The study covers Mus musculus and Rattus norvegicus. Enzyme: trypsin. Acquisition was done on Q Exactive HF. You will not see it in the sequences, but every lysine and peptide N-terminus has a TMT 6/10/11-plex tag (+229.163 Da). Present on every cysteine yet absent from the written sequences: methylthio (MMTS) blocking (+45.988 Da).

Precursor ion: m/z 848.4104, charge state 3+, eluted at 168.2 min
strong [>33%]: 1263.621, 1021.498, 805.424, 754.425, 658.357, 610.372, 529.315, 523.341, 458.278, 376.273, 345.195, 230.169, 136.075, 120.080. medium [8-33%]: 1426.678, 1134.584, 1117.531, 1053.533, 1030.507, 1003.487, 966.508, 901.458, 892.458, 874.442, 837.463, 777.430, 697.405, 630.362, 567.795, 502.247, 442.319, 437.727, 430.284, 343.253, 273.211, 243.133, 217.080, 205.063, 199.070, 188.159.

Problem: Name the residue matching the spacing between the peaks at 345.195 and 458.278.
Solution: Gap of 113.083 observed, consistent with residue mass 113.084 for leucine or isoleucine (L/I).

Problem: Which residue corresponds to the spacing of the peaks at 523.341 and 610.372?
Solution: Difference 87.031, in line with serine (S) (residue mass 87.032).

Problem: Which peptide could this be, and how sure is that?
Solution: DLAEFSELEYSEM(+15.99)GSSFK, near certain

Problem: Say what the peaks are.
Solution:
ion	m/z
y1	376.273
y2	523.341
y3	610.372
y4	697.405
y5	754.425
y6	901.458
y7	1030.507
y8	1117.531
b1	345.195
b2	458.278
b3	529.315
b4	658.357
b5	805.424
b6	892.458
b7	1021.498
b8	1134.584
b9	1263.621
b10	1426.678
y6-CH4SO	837.463
y7-CH4SO	966.508
y8-CH4SO	1053.533
b6-H2O	874.442
b7-H2O	1003.487
a2	430.284
a4	630.362
a5	777.430
internal SE-H2O	199.070
internal M(+15.99)G	205.063
internal SE	217.080
internal EL	243.133
imm(F)	120.080
imm(Y)	136.075
cleaved tag	230.169

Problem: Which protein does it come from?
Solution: Reticulon-4 (Rtn4, Q9JK11, Rattus norvegicus), residues 276 to 293.

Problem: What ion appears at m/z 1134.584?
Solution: The annotation at m/z 1134.584 is b8, which stands for the first 8 residues (DLAEFSEL), charge 1+.

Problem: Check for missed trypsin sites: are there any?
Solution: There are none.